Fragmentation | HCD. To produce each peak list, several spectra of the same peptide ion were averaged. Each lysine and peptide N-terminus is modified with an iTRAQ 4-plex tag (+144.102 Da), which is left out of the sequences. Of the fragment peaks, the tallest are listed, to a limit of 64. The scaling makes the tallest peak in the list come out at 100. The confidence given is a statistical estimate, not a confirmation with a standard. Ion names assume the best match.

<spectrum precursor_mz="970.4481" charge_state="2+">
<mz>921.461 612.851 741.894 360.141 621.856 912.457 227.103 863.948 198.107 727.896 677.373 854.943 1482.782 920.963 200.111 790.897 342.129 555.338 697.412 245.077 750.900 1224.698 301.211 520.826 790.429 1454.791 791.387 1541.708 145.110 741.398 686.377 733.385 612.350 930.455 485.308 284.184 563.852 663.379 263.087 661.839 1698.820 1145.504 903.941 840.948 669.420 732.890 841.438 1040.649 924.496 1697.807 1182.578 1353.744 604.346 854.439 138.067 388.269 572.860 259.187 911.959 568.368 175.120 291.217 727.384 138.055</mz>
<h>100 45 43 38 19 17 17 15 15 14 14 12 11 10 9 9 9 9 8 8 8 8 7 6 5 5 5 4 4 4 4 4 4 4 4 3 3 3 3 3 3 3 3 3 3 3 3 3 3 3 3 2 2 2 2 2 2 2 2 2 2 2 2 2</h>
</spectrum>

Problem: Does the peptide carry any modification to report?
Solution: Yes, as follows: phosphorylation on S8.

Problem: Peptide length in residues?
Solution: It contains 14 residues.

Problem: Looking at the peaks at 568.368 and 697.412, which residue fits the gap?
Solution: Measured gap 129.044 versus residue mass 129.043: a match to glutamate (E).

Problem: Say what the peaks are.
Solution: 263.087 y2+ | 360.141 y3+ | 301.211 b1+ | 568.368 b4+ | 697.412 b5+ | 1040.649 b7+ | 520.826 b7++ | 661.839 b9++ | 903.941 b13++ | 245.077 y2-H2O+ | 342.129 y3-H2O+ | 1145.504 y9-H3PO4+ | 1541.708 y13-H3PO4+ | 555.338 b8-H3PO4++ | 1224.698 b9-H3PO4+ | 612.851 b9-H3PO4++ | 1353.744 b10-H3PO4+ | 677.373 b10-H3PO4++ | 1482.782 b11-H3PO4+ | 741.894 b11-H3PO4++ | 790.429 b12-H3PO4++ | 854.943 b13-H3PO4++ | 669.420 a5+ | 921.461 p-H3PO4++ | 227.103 int EP | 145.110 cleaved tag

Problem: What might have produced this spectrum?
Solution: RPGLEKAS[Phospho]DEEPED (0.99)

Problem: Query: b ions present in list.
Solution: b1, b4, b5, b7, b9 and b13.

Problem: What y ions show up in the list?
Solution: y2 and y3.

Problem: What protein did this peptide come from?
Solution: DIS3-like exonuclease 2 (Dis3l2, Q8CI75), residues 857 to 870.